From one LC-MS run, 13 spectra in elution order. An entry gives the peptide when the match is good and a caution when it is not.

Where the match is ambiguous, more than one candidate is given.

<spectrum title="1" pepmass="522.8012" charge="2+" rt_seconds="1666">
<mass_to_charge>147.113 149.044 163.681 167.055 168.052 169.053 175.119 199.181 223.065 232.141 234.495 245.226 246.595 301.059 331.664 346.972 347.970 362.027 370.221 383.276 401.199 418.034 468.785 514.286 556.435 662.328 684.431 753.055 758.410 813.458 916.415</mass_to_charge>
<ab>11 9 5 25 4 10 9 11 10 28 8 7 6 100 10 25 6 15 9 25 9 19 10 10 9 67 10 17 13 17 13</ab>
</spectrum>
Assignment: LLRPGFEGR, fairly high
Peak labels:
  175.119 y1
  232.141 y2
  662.328 y6
  331.664 y6^2
  383.276 b3
  684.431 b6
  813.458 b7
  401.199 y7-NH3^2
  199.181 a2
  514.286 precursor-NH3^2

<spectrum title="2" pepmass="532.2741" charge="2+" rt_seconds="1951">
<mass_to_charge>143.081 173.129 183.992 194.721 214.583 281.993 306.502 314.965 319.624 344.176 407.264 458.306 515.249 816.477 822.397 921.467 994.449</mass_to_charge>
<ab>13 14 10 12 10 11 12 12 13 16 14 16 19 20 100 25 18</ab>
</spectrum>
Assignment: AAVGGDDAFLK, fairly high
Peak labels:
  407.264 y3
  822.397 y8
  921.467 y9
  143.081 b2

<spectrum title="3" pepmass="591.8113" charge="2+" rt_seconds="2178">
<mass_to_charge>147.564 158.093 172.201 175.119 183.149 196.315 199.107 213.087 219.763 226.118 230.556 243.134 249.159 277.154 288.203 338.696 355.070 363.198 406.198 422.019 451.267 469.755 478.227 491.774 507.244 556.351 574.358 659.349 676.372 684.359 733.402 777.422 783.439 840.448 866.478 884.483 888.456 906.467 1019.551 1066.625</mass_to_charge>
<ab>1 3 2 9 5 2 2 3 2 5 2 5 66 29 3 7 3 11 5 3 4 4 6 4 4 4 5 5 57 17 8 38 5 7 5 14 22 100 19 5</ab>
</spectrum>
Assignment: YLETPQYLR, high
Peak labels:
  175.119 y1
  288.203 y2
  451.267 y3
  676.372 y5
  338.696 y5^2
  777.422 y6
  906.467 y7
  1019.551 y8
  277.154 b2
  406.198 b3
  507.244 b4
  158.093 y1-NH3
  659.349 y5-NH3
  888.456 y7-H2O
  249.159 a2
  199.107 int TP
  226.118 int PQ
  243.134 int LE

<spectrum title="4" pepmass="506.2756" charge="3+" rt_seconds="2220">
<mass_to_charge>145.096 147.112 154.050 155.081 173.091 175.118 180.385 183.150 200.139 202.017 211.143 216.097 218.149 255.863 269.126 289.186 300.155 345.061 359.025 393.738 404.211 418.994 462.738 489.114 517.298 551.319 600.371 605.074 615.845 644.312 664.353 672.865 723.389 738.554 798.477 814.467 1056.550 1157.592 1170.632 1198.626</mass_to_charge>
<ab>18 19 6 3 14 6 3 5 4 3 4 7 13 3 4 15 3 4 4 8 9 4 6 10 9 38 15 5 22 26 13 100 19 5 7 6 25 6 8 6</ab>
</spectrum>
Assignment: ATNEFRPALIDAAK, high
Peak labels:
  147.112 y1
  218.149 y2
  289.186 y3
  145.096 y3^2
  404.211 y4
  517.298 y5
  798.477 y8
  551.319 y10^2
  615.845 y11^2
  672.865 y12^2
  723.389 y13^2
  173.091 b2
  200.139 y2-H2O
  664.353 y12-NH3^2
  155.081 b2-H2O
  269.126 b3-H2O
  216.097 int TN
  300.155 int IDA

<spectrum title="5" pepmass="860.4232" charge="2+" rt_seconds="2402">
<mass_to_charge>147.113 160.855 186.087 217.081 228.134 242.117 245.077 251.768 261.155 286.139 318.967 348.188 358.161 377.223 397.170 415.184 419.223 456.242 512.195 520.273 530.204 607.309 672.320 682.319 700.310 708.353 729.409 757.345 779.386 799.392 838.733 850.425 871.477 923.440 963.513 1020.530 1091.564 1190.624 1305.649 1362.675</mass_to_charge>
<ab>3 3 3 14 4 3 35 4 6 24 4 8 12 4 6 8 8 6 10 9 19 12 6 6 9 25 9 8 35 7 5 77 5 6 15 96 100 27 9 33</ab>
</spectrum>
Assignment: DELGDVAGLAATSTASGGK, high
Peak labels:
  147.113 y1
  261.155 y3
  348.188 y4
  419.223 y5
  520.273 y6
  607.309 y7
  708.353 y8
  779.386 y9
  850.425 y10
  963.513 y11
  1020.530 y12
  1091.564 y13
  1190.624 y14
  1305.649 y15
  1362.675 y16
  245.077 b2
  358.161 b3
  415.184 b4
  530.204 b5
  700.310 b7
  757.345 b8
  397.170 b4-H2O
  512.195 b5-H2O
  923.440 b10-H2O
  217.081 a2
  672.320 a7
  228.134 int VAG
  286.139 int LGD

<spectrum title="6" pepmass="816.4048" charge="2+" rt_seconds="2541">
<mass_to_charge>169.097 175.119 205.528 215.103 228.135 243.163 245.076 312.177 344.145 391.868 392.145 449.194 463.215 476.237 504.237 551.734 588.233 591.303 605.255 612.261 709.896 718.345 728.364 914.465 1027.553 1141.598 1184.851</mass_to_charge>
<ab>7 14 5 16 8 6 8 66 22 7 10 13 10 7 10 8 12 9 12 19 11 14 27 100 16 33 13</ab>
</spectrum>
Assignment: VDEFNLVSSTIDHR, high
Peak labels:
  175.119 y1
  312.177 y2
  728.364 y6
  914.465 y8
  1027.553 y9
  1141.598 y10
  215.103 b2
  344.145 b3
  605.255 b5
  718.345 b6
  588.233 b5-NH3
  228.135 int NL
  245.076 int DE
  392.145 int DEF

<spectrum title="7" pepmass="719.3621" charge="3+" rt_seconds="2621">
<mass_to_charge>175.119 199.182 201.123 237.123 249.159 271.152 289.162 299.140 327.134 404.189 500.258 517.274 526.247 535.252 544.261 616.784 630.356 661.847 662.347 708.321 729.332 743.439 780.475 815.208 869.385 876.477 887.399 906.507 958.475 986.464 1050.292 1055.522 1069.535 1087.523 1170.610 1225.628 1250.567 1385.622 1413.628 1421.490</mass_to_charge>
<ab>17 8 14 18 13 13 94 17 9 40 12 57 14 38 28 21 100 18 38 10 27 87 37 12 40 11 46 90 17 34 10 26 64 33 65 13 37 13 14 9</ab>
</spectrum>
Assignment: NRTQNDGTVTYYLILDNR, high
Peak labels:
  175.119 y1
  289.162 y2
  404.189 y3
  517.274 y4
  630.356 y5
  743.439 y6
  906.507 y7
  1170.610 y9
  271.152 b2
  500.258 b4
  729.332 b6
  887.399 b8
  986.464 b9
  1087.523 b10
  544.261 b10^2
  1250.567 b11
  1413.628 b12
  299.140 b5-NH3^2
  869.385 b8-H2O
  535.252 b10-H2O^2
  616.784 b11-H2O^2
  958.475 a9
  201.123 int TV
  327.134 int YY

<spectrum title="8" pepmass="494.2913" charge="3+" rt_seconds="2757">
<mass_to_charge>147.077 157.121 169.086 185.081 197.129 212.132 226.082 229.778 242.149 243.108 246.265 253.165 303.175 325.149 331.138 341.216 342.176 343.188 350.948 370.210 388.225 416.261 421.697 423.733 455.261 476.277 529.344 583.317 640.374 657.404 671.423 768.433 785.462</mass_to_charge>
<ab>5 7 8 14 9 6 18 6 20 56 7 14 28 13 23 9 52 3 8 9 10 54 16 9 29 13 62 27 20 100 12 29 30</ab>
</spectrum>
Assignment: NQVLQLQQILRQ, high
Peak labels:
  147.077 y1
  303.175 y2
  416.261 y3
  529.344 y4
  657.404 y5
  785.462 y6
  243.108 b2
  342.176 b3
  455.261 b4
  583.317 b5
  640.374 y5-NH3
  768.433 y6-NH3
  226.082 b2-NH3
  325.149 b3-NH3
  242.149 int LQ
  341.216 int QVL
  370.210 int QLQ

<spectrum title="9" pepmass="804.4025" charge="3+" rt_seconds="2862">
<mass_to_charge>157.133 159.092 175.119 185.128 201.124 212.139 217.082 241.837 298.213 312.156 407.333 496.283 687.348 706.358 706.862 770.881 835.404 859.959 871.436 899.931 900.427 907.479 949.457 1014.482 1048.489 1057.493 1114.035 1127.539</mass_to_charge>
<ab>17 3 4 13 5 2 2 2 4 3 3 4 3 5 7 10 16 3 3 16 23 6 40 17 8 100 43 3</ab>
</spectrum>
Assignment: AIISEVEEESSSSRPMIFPFR, fairly high
Peak labels:
  175.119 y1
  907.479 y7
  706.358 y12^2
  770.881 y13^2
  835.404 y14^2
  899.931 y15^2
  949.457 y16^2
  1057.493 y18^2
  1114.035 y19^2
  185.128 b2
  298.213 b3
  871.436 b8
  1048.489 y18-H2O^2
  496.283 b5-H2O
  157.133 a2
  201.124 int IS
  217.082 int SE
  706.862 y12^2 M+1
  900.427 y15^2 M+1

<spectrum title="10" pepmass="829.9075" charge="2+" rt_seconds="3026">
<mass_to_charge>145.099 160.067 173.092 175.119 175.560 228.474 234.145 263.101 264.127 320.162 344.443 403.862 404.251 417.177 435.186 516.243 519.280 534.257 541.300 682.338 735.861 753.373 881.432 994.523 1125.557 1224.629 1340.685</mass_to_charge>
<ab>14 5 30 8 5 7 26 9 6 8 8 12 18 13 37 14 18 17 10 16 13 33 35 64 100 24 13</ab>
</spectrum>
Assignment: TAFDVMLQAYDAVSK, high
Peak labels:
  234.145 y2
  404.251 y4
  519.280 y5
  682.338 y6
  753.373 y7
  881.432 y8
  994.523 y9
  1125.557 y10
  1224.629 y11
  173.092 b2
  320.162 b3
  435.186 b4
  534.257 b5
  417.177 b4-H2O
  516.243 b5-H2O
  145.099 a2
  263.101 int FD

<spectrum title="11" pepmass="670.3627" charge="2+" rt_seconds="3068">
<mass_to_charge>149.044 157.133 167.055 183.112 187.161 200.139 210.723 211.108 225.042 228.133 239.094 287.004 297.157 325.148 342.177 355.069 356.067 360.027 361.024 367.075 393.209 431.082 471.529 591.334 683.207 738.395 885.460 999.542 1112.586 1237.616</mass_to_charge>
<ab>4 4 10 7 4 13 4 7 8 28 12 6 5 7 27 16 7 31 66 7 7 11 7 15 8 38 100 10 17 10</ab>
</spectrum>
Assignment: LNNIFFTLMAR, high
Peak labels:
  591.334 y5
  738.395 y6
  885.460 y7
  1112.586 y9
  228.133 b2
  342.177 b3
  211.108 b2-NH3
  325.148 b3-NH3
  200.139 a2

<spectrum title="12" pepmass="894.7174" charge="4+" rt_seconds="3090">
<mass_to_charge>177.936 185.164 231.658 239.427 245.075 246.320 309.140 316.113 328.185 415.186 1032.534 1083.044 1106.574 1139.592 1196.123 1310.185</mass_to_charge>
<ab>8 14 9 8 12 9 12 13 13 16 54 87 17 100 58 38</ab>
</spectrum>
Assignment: VLDEAVSSGVDIILTSGGVSMGDRDFVKPLLEEK, low
Peak labels:
  1032.534 y19^2
  1083.044 y20^2
  1139.592 y21^2
  1196.123 y22^2
  1310.185 y24^2
  328.185 b3
  185.164 a2
  245.075 int DE
  316.113 int DEA

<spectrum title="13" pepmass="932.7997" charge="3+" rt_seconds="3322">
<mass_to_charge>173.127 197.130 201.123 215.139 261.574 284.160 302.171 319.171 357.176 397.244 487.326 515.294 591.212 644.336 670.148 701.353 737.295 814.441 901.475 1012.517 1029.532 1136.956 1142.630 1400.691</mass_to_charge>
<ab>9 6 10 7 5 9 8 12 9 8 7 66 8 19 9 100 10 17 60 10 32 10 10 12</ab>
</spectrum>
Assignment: SLTLENLFGSAFMNELQSIGEPVSGR, fairly high
Peak labels:
  319.171 y3
  515.294 y5
  644.336 y6
  701.353 y7
  814.441 y8
  901.475 y9
  1029.532 y10
  201.123 b2
  302.171 b3
  284.160 b3-H2O
  397.244 b4-H2O
  173.127 a2
  197.130 int PV
  215.139 int LT
  357.176 int LEN

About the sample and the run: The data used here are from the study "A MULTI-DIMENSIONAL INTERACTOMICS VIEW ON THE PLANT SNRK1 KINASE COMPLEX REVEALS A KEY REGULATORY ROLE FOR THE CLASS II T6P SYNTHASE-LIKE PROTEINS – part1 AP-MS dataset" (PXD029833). Material from Arabidopsis thaliana was analysed. Digestion of the proteins employed trypsin.